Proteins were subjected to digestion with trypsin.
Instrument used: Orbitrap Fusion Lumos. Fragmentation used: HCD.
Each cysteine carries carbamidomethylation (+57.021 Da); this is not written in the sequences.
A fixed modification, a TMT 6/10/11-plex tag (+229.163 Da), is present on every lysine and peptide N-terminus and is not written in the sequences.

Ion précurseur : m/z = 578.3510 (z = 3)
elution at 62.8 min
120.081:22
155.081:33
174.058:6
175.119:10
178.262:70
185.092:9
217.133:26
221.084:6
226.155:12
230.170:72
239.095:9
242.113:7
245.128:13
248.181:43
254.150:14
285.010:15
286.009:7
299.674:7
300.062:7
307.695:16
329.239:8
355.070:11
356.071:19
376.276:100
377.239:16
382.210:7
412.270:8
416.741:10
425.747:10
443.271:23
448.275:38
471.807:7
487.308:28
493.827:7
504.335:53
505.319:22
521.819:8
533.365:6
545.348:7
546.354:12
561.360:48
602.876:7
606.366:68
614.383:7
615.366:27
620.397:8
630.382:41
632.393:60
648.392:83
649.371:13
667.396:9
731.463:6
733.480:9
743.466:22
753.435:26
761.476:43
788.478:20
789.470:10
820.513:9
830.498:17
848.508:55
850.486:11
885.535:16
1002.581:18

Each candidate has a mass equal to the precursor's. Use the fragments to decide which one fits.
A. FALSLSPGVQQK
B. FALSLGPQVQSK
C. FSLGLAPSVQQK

FALSLSPGVQQK, choice A.

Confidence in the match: secure
What each peak is: 376.276 (y1); 648.392 (b4); 230.170 (intact tag); 632.393 (y3); 848.508 (b6); 504.335 (y2); 561.360 (b3); 761.476 (b5); 630.382 (b4-H2O); 448.275 (b2); 155.081 (int. PG); 487.308 (y2-NH3); 615.366 (y3-NH3); 443.271 (y6²⁺); 120.081 (imm(F)); 743.466 (b5-H2O); 788.478 (y5); 1002.581 (b8); 830.498 (b6-H2O); 377.239 (b1); 885.535 (y6); 254.150 (int. PGV); 733.480 (a5); 820.513 (a6); 185.092 (int. SP); 620.397 (a4); 614.383 (y3-H2O); 242.113 (int. SPG); 382.210 (int. PGVQ); 731.463 (y4); 533.365 (a3)